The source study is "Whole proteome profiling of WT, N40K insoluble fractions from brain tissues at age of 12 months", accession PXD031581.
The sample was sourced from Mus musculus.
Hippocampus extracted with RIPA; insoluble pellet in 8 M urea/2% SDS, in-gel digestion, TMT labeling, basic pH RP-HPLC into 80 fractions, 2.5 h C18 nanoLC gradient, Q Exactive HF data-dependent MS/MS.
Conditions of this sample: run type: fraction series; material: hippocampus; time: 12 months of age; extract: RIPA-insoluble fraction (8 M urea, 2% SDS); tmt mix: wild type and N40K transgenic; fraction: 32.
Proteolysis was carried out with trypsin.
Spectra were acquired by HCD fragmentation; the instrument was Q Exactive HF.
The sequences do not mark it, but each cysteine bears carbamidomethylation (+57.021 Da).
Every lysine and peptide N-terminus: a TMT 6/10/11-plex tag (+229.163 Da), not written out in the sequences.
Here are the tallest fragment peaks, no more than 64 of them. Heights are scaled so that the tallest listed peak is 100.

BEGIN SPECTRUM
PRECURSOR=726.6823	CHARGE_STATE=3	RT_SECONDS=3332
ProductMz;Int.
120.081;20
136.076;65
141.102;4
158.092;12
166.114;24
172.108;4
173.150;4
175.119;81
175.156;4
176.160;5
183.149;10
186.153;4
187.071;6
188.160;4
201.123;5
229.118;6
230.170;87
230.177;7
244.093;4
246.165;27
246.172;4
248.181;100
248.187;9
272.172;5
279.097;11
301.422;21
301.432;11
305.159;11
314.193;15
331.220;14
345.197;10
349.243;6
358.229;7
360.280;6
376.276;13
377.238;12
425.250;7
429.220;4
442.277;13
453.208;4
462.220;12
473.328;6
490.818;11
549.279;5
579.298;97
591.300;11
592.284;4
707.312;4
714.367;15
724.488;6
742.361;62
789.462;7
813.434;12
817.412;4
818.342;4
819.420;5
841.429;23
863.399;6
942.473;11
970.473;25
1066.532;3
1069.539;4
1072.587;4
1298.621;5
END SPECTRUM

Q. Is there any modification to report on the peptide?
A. No modification to report.

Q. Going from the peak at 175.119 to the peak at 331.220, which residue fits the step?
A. The peaks are 156.101 apart, matching arginine (R) with residue mass 156.101.

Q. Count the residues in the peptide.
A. It contains 16 residues.

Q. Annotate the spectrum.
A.
  120.081 immonium F
  136.076 immonium Y
  158.092 y_1-NH3
  166.114 y_2++
  175.119 y_1
  187.071 internal-AD
  201.123 internal-VE-CO
  229.118 internal-VE
  230.170 whole tag
  244.093 internal-QD
  279.097 internal-DY
  305.159 y_4++
  314.193 y_2-NH3
  331.220 y_2
  349.243 a_1
  377.238 b_1
  429.220 y_3-NH3
  462.220 y_7++
  579.298 b_3
  591.300 y_4-H2O
  592.284 y_4-NH3
  707.312 y_5-NH3
  714.367 a_4
  742.361 b_4
  813.434 a_5
  841.429 b_5
  942.473 a_6
  970.473 b_6
  1069.539 b_7

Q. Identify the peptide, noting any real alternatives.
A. FSDYVEVADAQDYDRR
Confidence: 0.99
Close rivals: none found

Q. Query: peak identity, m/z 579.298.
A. Identity of m/z 579.298: b_3 - the first 3 residues (FSD), charge 1+.